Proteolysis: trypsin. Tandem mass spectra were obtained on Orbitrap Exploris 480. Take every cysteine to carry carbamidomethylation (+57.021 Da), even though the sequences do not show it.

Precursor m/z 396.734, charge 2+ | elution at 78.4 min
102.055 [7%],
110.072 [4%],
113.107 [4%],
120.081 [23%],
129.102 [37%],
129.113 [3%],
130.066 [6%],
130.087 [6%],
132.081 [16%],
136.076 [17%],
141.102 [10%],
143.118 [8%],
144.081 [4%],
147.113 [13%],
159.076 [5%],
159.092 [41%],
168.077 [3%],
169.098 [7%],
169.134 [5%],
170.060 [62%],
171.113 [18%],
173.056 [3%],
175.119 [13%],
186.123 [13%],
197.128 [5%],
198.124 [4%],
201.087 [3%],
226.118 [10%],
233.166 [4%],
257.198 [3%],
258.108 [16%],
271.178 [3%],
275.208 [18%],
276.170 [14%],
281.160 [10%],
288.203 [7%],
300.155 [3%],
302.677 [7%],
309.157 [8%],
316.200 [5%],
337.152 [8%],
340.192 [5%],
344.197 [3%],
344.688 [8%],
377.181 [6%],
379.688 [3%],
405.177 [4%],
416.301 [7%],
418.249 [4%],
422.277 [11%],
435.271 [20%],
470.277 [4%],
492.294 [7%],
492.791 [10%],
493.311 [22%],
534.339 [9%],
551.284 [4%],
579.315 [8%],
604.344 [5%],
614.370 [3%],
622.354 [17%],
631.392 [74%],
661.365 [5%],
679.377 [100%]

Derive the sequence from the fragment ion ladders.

The precursor at m/z 396.734 with charge 2+ has a neutral mass of 791.453 Da.

From a start of water plus a proton (19.018), the y ions read from the C-terminal end:
y1 147.113: +128.095 = K
y2 275.208: +128.095 = K
y3 422.277: +147.069 = F
y4 493.311: +71.034 = A
y5 622.354: +129.043 = E
y6 679.377: +57.023 = G
MH+ exceeds the last y ion by 113.08, corresponding to L/I

b ions, from the N-terminus, starting at a proton (1.007):
b2 171.113: +170.106 = maybe A + V, or G + L/I; order not shown
b3 300.155: +129.042 = E

The match is the peptide LGEAFKK. Its calculated mass is 791.454 Da. Telling L from I takes more than these masses.

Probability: 99%
Assignments:
102.06,E immonium
120.08,F immonium
129.10,y1-H2O
130.09,y1-NH3
143.12,a2
147.11,y1
171.11,b2
257.20,y2-H2O
258.11,internal-GEA
275.21,y2
300.16,b3
302.68,y5-H2O^2
340.19,y6^2
405.18,internal-GEAF
422.28,y3
493.31,y4
604.34,y5-H2O
622.35,y5
661.37,y6-H2O
679.38,y6